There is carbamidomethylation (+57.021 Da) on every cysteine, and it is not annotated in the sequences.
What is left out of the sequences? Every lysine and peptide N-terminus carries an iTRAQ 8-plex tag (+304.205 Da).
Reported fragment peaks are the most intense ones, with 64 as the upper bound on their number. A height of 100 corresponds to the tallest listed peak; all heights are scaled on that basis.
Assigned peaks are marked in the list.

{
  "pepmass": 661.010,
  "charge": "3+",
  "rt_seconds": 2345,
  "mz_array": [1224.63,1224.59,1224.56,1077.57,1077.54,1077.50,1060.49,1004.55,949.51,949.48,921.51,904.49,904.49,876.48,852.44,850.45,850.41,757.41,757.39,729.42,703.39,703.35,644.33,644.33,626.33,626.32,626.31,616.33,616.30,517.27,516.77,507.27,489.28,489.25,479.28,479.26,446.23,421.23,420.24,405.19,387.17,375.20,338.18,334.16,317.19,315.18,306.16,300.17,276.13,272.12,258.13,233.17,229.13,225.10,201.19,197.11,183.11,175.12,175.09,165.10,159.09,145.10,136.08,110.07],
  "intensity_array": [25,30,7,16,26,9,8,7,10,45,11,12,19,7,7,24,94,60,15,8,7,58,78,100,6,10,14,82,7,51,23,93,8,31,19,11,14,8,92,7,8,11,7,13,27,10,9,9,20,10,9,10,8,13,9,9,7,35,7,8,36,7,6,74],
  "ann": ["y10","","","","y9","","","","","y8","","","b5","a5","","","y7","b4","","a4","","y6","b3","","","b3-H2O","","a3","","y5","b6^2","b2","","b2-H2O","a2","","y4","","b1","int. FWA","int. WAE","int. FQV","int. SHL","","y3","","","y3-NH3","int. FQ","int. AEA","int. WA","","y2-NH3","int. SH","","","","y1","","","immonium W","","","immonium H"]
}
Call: DSHLFQVFWAEAAR, probability 0.99
Intensity explained: 73% | Cleavages seen: 12 of 13 | Protein's organism: Felis catus | Neutral mass: 1980.008 Da | Stretches of unproven order: none

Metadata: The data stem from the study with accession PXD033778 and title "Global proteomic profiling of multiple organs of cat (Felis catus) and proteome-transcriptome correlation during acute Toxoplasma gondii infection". Sampled organism(s): Felis catus. Sample details: time: 7 days post-infection. Protease used: trypsin. Mass spectrometer used: TripleTOF 5600.